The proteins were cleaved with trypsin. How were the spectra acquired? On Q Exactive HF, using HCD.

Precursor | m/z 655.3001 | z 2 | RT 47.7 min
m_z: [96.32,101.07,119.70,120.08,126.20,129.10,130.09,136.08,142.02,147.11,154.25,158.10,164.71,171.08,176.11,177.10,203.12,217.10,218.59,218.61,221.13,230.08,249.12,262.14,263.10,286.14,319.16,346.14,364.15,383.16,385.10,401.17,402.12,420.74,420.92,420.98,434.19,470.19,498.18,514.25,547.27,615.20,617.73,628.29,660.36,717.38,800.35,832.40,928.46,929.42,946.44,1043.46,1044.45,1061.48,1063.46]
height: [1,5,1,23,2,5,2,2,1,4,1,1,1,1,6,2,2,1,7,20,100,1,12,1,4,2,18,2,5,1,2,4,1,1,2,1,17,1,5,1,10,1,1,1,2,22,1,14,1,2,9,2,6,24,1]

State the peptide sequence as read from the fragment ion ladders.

Converting the precursor at m/z 655.3001 (2+) to neutral mass gives 1308.586 Da.

y ladder (C-terminus first), start = water + proton (19.018):
y1 147.11: +128.09 = K
y2 262.14: +115.03 = D
y3 319.16: +57.02 = G
y4 434.19: +115.03 = D
y5 547.27: +113.08 = L/I
y6 660.36: +113.09 = L/I
y7 717.38: +57.02 = G
y8 832.40: +115.02 = D
y9 946.44: +114.04 = N
y10 1061.48: +115.04 = D
The last y ion falls 248.11 short of MH+, which corresponds to a gap that may be F + T (this step gives no order)

The b ions, taken from the N-terminus, build up from a proton (1.007):
b2 249.12: +248.11 = a gap that may be F + T (this step gives no order)
b3 364.15: +115.03 = D

That gives (248.11 Da)DNDGLLDGDK; these steps do not settle the rest. L = Leu or Ile.

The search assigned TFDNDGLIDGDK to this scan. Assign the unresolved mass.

Gap 248.11 -> TF (248.116)
Total: 1308.583 Da calculated, 1308.586 Da from the precursor.

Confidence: very strong
Identified fragments: {"a2": 221.13, "y10": 1061.48, "F immonium": 120.08, "y7": 717.38, "y3": 319.16, "y4": 434.19, "y8": 832.40, "b2": 249.12, "y5": 547.27, "y9": 946.44, "y10-NH3": 1044.45, "y1-H2O": 129.10, "b3": 364.15, "int IDGD": 401.17, "y1": 147.11, "int FD": 263.10, "y6": 660.36, "int DGL": 286.14, "y9-NH3": 929.42, "y10-H2O": 1043.46, "y1-NH3": 130.09, "b3-H2O": 346.14, "int DN": 230.08, "y2": 262.14}